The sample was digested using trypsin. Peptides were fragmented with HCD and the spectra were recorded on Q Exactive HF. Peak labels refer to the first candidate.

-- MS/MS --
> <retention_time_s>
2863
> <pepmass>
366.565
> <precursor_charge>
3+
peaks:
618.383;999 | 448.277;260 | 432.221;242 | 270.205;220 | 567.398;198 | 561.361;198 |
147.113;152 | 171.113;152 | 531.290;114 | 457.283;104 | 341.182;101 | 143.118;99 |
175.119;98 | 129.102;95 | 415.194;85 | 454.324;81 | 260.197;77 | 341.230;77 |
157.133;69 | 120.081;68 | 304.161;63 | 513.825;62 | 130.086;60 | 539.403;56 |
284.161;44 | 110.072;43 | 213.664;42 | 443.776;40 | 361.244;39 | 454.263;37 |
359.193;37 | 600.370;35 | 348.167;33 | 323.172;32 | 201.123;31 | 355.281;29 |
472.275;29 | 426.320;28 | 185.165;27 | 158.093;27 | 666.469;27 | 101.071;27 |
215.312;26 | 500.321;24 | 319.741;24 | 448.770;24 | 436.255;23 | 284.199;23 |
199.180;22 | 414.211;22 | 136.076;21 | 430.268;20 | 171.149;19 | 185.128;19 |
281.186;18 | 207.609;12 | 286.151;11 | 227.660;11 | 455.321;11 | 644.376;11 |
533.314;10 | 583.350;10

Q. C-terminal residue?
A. Arginine, R.

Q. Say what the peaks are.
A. [(175.119, "y(1)+ +R"), (304.161, "y(2)+ +E"), (432.221, "y(3)+ +Q"), (531.290, "y(4)+ +V"), (644.376, "y(5)+ +L"), (457.283, "y(7)++ +RI"), (513.825, "y(8)++ +I"), (185.128, "b(2)+ +AI"), (341.230, "b(3)+ +R"), (227.660, "b(4)++ +I"), (567.398, "b(5)+ +L"), (666.469, "b(6)+ +V"), (158.093, "y(1)-NH3+"), (286.151, "y(2)-H2O+"), (414.211, "y(3)-H2O+"), (415.194, "y(3)-NH3+"), (207.609, "y(3)-H2O++"), (448.277, "y(7)-H2O++"), (448.770, "y(7)-NH3++"), (157.133, "a(2)+"), (539.403, "a(5)+"), (101.071, "immonium Q")]

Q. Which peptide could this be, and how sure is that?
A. AIRILVQER
Match confidence: 0.99
Not ruled out: none
Further peaks fit a co-eluting peptide: LGISTIK, charge 2, m/z 366.24; its peaks: y(1)+ 147.113, b(2)+ 171.113, y(2)+ 260.197, b(3)+ 284.199, y(3)+ 361.244, b(5)+ 472.275, y(5)+ 561.361, y(6)+ 618.383